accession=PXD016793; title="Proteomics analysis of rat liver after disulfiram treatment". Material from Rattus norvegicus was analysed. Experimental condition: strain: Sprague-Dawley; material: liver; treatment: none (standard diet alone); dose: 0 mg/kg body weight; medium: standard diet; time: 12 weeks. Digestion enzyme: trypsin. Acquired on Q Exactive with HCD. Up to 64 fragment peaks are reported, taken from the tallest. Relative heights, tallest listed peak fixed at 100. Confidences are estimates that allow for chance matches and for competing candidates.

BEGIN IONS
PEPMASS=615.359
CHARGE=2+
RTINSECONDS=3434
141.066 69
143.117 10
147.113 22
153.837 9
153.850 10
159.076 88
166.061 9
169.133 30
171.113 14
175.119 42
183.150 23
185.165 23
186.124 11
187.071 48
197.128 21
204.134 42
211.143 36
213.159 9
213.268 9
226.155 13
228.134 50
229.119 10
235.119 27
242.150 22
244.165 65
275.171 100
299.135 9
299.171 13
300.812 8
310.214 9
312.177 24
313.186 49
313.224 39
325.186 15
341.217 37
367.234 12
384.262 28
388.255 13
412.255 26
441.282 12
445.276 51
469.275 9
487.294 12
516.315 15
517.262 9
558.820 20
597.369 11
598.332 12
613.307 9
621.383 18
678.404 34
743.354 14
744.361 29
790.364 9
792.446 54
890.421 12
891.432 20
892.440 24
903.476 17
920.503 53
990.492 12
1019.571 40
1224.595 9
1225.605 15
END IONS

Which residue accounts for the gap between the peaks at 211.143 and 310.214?
Measured gap 99.071 versus residue mass 99.068: a match to valine (V).

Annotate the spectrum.
175.119 -> y1, 183.150 -> a2, 211.143 -> b2, 310.214 -> b3, 312.177 -> y2, 325.186 -> internal PVQ, 367.234 -> internal GPIV, 558.820 -> y10++, 621.383 -> y5, 678.404 -> y6, 792.446 -> y7, 903.476 -> y8-NH3, 920.503 -> y8, 1019.571 -> y9

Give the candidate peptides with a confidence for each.
1. LPVQNGPIVHR (0.99)

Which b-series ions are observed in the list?
b2 and b3.

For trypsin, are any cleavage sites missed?
Missed sites: 0.

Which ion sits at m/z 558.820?
Identity of m/z 558.820: y10++ - the last 10 residues (PVQNGPIVHR), charge 2+.